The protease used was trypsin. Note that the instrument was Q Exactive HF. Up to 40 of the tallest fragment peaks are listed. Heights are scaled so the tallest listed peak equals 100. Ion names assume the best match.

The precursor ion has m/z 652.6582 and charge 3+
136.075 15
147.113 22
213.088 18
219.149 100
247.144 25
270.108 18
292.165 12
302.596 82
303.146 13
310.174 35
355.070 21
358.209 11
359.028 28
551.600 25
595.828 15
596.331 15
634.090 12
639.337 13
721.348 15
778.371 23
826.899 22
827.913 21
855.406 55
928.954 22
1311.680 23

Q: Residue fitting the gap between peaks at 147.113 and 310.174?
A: The residue mass of tyrosine (Y) is 163.063, which matches the gap of 163.061.

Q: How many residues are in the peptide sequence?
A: 17 residues in total.

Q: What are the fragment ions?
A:
| m/z | ion |
|---|---|
| 147.113 | y1 |
| 310.174 | y2 |
| 639.337 | y5 |
| 1311.680 | y11 |
| 778.371 | y13^2 |
| 826.899 | y14^2 |
| 855.406 | y15^2 |
| 928.954 | y16^2 |
| 247.144 | b2 |
| 292.165 | y2-H2O |
| 219.149 | a2 |
| 213.088 | internal PD |
| 270.108 | internal GPD |
| 136.075 | Y immonium |

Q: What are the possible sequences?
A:
1. VFGPDETESNKLSEIYK, probability 0.99

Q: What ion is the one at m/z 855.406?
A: m/z 855.406, ion y15^2, the last 15 residues (GPDETESNKLSEIYK), charge 2+.

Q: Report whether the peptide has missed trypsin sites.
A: The number of missed sites is 1: after K11.